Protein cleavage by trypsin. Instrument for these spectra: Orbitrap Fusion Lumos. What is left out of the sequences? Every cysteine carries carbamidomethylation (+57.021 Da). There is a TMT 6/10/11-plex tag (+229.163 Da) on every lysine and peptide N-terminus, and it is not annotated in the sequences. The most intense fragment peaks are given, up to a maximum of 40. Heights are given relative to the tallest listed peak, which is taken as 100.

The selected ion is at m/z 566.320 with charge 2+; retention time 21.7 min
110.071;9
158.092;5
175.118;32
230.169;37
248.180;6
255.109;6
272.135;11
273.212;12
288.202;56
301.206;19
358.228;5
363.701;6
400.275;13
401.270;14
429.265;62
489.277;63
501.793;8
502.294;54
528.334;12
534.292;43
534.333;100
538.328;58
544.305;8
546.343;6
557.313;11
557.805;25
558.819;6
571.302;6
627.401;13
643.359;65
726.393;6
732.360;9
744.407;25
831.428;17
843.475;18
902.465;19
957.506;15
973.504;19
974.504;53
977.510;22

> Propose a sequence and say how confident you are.
1. AVQDTVNR, confident, 99%

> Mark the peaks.
| m/z | ion |
|---|---|
| 643.359 | b4 |
| 489.277 | y4 |
| 230.169 | tag ion |
| 175.118 | y1 |
| 744.407 | b5 |
| 557.805 | precursor-NH3 2+ |
| 301.206 | b1 |
| 843.475 | b6 |
| 831.428 | y7 |
| 400.275 | b2 |
| 528.334 | b3 |
| 273.212 | a1 |
| 272.135 | y2-NH3 |
| 557.313 | precursor-H2O 2+ |
| 732.360 | y6 |
| 726.393 | b5-H2O |
| 158.092 | y1-NH3 |

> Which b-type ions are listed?
b1, b2, b3, b4, b5 and b6.

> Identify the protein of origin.
Carnitine palmitoyltransferase 1A (A0ABI8ASE5), residues 260 to 267; it is shared, with other genes numbering 6.